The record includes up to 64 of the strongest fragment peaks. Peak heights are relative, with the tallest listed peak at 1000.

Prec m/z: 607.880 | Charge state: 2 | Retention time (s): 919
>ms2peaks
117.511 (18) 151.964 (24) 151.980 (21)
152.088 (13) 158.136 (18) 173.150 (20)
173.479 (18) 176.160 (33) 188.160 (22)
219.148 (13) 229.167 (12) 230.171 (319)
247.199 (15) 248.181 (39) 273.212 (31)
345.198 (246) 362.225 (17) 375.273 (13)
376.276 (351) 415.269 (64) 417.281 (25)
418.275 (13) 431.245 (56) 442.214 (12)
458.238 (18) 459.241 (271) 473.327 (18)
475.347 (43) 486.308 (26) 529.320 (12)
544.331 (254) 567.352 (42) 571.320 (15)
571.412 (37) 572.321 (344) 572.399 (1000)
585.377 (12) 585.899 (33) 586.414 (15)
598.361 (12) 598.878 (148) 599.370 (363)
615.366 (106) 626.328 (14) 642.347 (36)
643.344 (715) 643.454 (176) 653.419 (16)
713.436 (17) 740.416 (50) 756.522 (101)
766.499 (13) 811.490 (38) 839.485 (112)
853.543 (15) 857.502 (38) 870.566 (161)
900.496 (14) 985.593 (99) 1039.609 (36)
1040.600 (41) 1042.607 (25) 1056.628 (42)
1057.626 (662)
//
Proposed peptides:
* (+229.16)-DNLAPVK(+229.16) (prob. 98%)
Mods: a TMT 6/10/11-plex tag on the N-terminus and a TMT 6/10/11-plex tag on K7; Formula: C49[13C]8H97N11[15N]2O15; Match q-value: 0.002; Order not shown by the fragments: none
Annotation:
- tag ion, 230.17
- b1, 345.20
- y1, 376.28
- a2, 431.25
- b2-NH3, 442.21
- b2, 459.24
- y2, 475.35
- a3, 544.33
- b3, 572.32
- y3, 572.40
- prec-H2O²⁺, 598.88
- prec-NH3²⁺, 599.37
- b5, 740.42
- y5, 756.52
- a6, 811.49
- b6, 839.49
- y6-NH3, 853.54
- y6, 870.57

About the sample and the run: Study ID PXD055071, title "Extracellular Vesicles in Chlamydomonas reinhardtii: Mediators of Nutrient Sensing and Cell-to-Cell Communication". The sample was sourced from Chlamydomonas reinhardtii. Proteolysis was carried out with trypsin. The mass spectrometer used was Orbitrap Fusion, with HCD as the fragmentation method.